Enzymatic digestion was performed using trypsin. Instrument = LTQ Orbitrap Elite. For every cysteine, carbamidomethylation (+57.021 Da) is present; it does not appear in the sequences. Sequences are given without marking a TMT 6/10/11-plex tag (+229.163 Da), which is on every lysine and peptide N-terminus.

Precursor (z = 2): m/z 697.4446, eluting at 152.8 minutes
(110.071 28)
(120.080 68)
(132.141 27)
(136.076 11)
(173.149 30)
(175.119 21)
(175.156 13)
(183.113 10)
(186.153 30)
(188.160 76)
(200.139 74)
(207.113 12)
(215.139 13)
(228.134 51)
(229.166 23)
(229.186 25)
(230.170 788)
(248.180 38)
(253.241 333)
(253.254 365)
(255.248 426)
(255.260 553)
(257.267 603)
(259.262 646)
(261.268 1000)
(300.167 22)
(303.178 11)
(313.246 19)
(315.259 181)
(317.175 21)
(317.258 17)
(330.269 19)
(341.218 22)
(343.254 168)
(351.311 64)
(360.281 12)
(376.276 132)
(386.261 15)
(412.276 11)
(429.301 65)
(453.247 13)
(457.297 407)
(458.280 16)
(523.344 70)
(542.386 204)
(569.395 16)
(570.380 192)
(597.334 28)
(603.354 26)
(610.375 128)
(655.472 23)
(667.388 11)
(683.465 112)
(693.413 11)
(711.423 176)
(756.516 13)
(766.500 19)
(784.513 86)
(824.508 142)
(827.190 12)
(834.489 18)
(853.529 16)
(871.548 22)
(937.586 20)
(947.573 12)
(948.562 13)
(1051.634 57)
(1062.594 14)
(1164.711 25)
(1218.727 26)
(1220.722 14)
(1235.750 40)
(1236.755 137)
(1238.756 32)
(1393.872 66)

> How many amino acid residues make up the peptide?
It contains 8 residues.

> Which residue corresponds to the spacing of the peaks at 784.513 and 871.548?
Subtraction gives 87.035, which matches the residue mass of serine (S) (87.032).

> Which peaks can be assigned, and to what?
imm F = 120.08, tag ion = 230.17, a1 = 315.26, int NIL = 341.22, b1 = 343.25, y1 = 376.28, a2 = 429.30, b2 = 457.30, y2 = 523.34, a3 = 542.39, b3 = 570.38, y3 = 610.38, a4 = 655.47, b4 = 683.47, y4-18 = 693.41, y4 = 711.42, a5 = 756.52, b5-18 = 766.50, b5 = 784.51, y5 = 824.51, b6-18 = 853.53, b6 = 871.55, y6 = 937.59, y7 = 1051.63, prec = 1393.87

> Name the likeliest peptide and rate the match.
#1 LNILTSFK, probability 99%

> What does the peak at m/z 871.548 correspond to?
For m/z 871.548, the assignment is b6: the first 6 residues (LNILTS), charge 1+.